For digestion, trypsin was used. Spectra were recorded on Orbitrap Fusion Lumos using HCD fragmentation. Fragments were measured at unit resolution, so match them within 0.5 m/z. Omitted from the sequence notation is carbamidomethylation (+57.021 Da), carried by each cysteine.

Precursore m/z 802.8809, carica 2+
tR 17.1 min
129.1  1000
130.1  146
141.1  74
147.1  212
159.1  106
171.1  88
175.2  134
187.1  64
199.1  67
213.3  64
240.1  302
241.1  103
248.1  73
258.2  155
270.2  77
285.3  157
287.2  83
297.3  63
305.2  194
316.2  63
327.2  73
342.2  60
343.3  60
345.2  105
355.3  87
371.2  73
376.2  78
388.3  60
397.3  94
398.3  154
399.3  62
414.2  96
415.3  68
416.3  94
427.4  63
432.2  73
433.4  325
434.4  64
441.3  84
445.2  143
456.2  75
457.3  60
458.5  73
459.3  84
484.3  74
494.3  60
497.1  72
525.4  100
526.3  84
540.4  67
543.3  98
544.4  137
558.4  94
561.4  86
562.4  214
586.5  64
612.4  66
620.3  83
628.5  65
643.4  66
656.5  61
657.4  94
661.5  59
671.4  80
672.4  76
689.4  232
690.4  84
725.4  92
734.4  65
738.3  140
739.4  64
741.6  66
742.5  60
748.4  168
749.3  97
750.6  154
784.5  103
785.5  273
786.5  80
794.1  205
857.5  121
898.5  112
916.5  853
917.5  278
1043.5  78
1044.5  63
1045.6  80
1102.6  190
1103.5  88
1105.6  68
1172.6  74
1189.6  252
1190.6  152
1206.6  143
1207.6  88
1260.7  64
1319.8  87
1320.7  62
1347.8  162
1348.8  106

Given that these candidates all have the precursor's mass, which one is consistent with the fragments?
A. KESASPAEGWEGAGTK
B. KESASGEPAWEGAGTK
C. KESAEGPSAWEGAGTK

B, i.e. KESASGEPAWEGAGTK. The b and y ion matches total 20 for A, 24 for B and 19 for C.

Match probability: 99%
Labelled peaks:
y1-H2O: 129.1
y1: 147.1
immonium W: 159.1
b2-H2O: 240.1
y2: 248.1
b2: 258.2
y3-H2O: 287.2
y3: 305.2
b3-H2O: 327.2
b3: 345.2
y4: 376.2
a4: 388.3
b4-H2O: 398.3
b4: 416.3
y5: 433.4
y5 M+1: 434.4
b6-NH3: 543.3
y6-H2O: 544.4
y6: 562.4
a7: 661.5
b7-H2O: 671.4
b7: 689.4
b7 M+1: 690.4
y7: 748.4
y7 M+1: 749.3
precursor-H2O++: 794.1
b9: 857.5
y9-H2O: 898.5
y9: 916.5
y9 M+1: 917.5
b10: 1043.5
b10 M+1: 1044.5
y10: 1045.6
y11: 1102.6
y11 M+1: 1103.5
y12: 1189.6
y12 M+1: 1190.6
y13: 1260.7
y14: 1347.8
y14 M+1: 1348.8